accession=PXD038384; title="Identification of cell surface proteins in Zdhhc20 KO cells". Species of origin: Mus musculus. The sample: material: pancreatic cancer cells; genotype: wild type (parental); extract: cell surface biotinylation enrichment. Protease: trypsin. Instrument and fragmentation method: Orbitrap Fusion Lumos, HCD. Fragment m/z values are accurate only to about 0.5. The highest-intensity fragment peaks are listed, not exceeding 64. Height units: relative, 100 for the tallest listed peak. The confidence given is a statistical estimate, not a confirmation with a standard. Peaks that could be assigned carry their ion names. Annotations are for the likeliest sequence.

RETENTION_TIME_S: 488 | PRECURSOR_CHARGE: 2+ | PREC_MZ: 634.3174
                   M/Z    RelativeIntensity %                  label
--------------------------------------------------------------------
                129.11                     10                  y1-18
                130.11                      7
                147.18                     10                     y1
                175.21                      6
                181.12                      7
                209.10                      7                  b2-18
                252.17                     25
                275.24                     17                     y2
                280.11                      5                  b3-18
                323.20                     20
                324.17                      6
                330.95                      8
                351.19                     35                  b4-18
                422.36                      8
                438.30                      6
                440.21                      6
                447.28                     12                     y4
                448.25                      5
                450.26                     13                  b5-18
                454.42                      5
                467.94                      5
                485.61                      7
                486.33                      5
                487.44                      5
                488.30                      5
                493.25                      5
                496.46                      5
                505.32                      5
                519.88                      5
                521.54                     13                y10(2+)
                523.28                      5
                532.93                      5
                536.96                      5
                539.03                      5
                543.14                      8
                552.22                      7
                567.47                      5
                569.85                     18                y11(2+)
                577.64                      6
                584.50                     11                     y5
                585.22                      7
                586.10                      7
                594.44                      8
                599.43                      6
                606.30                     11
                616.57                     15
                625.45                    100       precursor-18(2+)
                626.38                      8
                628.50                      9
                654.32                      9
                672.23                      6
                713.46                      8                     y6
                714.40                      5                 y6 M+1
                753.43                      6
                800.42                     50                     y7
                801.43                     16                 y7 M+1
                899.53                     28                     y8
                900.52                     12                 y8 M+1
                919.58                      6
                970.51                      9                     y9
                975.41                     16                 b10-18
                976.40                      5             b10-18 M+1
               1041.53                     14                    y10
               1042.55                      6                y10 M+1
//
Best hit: EPAAVSEHGDKK
Confidence: 99%
PTMs: none
Precursor mass error: -0.1 ppm
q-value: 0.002
From protein: Sodium/potassium-transporting ATPase subunit alpha-1 (Atp1a1, Q8VDN2)
Residues: 11-22
Taxon: Mus musculus
Measured neutral mass: 1266.620 Da
Stretches of unproven order: G9-D10